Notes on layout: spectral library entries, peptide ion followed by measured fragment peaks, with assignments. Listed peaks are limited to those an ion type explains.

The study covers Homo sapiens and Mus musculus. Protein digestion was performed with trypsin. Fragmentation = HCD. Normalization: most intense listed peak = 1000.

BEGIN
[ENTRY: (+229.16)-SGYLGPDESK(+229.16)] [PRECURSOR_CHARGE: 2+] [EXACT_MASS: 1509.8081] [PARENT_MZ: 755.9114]
m/z=136.075; ab=90; label=Imm-Y
m/z=230.170; ab=1000; label=tag ion
m/z=289.208; ab=52; label=a1
m/z=317.202; ab=114; label=b1
m/z=374.224; ab=176; label=b2
m/z=376.276; ab=287; label=y1
m/z=463.307; ab=146; label=y2
m/z=509.292; ab=233; label=a3
m/z=537.287; ab=337; label=b3
m/z=574.335; ab=36; label=y3-H2O
m/z=592.350; ab=201; label=y3
m/z=622.377; ab=82; label=a4
m/z=650.369; ab=190; label=b4
m/z=707.388; ab=117; label=b5
m/z=746.905; ab=80; label=parent-H2O^2
m/z=804.429; ab=155; label=y5
m/z=861.451; ab=259; label=y6
m/z=919.471; ab=130; label=b7
m/z=974.531; ab=110; label=y7
m/z=1048.519; ab=49; label=b8
m/z=1194.628; ab=34; label=y9
END
ID confidence: confident, 99%